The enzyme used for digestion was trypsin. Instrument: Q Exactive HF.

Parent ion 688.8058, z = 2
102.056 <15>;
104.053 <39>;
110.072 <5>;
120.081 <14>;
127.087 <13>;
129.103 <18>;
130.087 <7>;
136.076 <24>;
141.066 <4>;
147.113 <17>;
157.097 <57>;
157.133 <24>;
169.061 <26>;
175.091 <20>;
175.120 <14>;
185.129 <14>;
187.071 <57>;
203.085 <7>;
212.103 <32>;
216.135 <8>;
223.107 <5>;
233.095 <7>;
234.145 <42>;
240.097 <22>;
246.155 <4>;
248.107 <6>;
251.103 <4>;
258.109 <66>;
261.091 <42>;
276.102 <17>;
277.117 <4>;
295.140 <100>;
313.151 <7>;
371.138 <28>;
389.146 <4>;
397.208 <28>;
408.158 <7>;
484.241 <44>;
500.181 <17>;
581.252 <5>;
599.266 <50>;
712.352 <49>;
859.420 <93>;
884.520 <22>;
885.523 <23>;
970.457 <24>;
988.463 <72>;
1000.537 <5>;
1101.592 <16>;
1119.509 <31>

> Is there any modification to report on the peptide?
No, nothing to report.

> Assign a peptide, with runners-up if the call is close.
EGAMEFLDSYSK
ID confidence: firm, 99%
Other candidates: none

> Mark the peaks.
102.056: a(1)
104.053: imm. M
120.081: imm. F
129.103: y(1)-H2O
130.087: y(1)-NH3
136.076: imm. Y
147.113: y(1)
169.061: b(2)-H2O
175.091: internal AM-CO
187.071: b(2)
203.085: internal AM
216.135: y(2)-H2O
223.107: internal SY-CO
233.095: internal ME-CO
234.145: y(2)
240.097: b(3)-H2O
251.103: internal SY
258.109: b(3)
261.091: internal ME
277.117: internal EF
371.138: b(4)-H2O
389.146: b(4)
397.208: y(3)
408.158: internal MEF
484.241: y(4)
500.181: b(5)-H2O
581.252: y(5)-H2O
599.266: y(5)
712.352: y(6)
859.420: y(7)
970.457: y(8)-H2O
988.463: y(8)
1119.509: y(9)